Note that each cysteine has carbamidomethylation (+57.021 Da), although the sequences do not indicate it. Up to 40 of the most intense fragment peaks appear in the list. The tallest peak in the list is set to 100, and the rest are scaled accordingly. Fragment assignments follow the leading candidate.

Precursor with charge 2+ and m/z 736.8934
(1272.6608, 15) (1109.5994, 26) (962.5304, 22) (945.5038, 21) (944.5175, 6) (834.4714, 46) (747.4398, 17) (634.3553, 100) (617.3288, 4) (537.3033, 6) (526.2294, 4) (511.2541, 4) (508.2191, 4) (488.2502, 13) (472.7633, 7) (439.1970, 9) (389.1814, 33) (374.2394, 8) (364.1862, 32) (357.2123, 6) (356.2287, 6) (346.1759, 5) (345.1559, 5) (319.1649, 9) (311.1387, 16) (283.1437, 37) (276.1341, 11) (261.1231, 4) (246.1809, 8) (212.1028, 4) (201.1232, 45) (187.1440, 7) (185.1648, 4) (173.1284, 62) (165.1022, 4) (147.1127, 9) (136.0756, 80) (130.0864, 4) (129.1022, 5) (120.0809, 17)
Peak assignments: 120.0809 = F immonium, 129.1022 = y1-H2O, 130.0864 = y1-NH3, 136.0756 = Y immonium, 147.1127 = y1, 173.1284 = a2, 201.1232 = b2, 246.1809 = y2, 261.1231 = internal-PY, 276.1341 = internal-FQ, 283.1437 = internal-YF-CO, 311.1387 = internal-YF, 346.1759 = b3-H2O, 356.2287 = y3-H2O, 357.2123 = y3-NH3, 364.1862 = b3, 374.2394 = y3, 389.1814 = internal-PYQ, 439.1970 = internal-YFQ, 472.7633 = y8-H2O 2+, 488.2502 = internal-PYQV, 511.2541 = b4, 526.2294 = internal-YFQS, 537.3033 = y4, 617.3288 = y5-NH3, 634.3553 = y5, 747.4398 = y6, 834.4714 = y7, 944.5175 = y8-H2O, 945.5038 = y8-NH3, 962.5304 = y8, 1109.5994 = y9, 1272.6608 = y10
Proposed sequence: SIYFQSLPYQVK - 99%
Elemental formula: C71H105N15O19
Calculated monoisotopic mass: 1471.7711 Da
Error: +0.8 ppm
Bond coverage: 10 of 11
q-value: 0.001
Species: Phaffia rhodozyma
Neutral mass: 1471.772 Da

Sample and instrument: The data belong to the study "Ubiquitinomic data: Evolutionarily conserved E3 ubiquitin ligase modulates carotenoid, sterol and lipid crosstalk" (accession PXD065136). Sample from Phaffia rhodozyma. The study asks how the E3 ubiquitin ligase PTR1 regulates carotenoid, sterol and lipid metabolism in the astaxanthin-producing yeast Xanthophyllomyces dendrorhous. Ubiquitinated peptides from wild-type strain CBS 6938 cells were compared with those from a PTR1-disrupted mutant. The digestion used trypsin. Instrument and fragmentation method: Q Exactive HF-X, HCD.